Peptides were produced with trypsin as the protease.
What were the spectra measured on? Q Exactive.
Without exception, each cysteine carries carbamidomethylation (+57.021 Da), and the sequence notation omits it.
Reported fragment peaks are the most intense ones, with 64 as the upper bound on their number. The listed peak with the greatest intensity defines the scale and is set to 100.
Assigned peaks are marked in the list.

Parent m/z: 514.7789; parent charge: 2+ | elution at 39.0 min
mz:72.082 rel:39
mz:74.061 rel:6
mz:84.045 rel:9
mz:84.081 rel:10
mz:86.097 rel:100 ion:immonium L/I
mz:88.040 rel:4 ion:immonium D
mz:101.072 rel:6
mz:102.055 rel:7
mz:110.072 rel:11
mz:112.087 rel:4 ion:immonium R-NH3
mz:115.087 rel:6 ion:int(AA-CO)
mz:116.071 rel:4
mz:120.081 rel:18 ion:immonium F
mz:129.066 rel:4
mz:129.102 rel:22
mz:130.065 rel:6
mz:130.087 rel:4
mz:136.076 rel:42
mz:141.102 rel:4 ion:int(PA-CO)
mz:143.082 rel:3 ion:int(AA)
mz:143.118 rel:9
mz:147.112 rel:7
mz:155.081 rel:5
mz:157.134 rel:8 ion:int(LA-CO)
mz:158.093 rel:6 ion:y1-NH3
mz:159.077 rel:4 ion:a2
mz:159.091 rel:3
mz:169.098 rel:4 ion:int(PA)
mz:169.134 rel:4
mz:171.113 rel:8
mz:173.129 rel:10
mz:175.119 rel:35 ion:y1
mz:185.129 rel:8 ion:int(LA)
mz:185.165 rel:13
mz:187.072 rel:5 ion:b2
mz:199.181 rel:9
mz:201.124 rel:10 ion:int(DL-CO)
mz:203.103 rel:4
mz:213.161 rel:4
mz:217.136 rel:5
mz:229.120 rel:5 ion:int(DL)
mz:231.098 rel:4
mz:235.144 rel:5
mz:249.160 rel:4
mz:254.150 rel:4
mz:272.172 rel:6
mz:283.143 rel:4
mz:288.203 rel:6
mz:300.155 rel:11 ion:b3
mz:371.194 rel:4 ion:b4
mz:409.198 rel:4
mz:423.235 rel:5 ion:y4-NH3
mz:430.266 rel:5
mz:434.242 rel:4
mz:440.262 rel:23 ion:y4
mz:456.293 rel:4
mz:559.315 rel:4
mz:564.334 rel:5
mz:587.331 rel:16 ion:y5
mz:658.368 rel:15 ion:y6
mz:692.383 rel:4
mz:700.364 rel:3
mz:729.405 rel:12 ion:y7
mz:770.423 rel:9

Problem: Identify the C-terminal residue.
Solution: Arginine [R].

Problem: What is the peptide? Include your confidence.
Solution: ADLAAFPPAR 0.99

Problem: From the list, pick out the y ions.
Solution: y1, y4, y5, y6 and y7.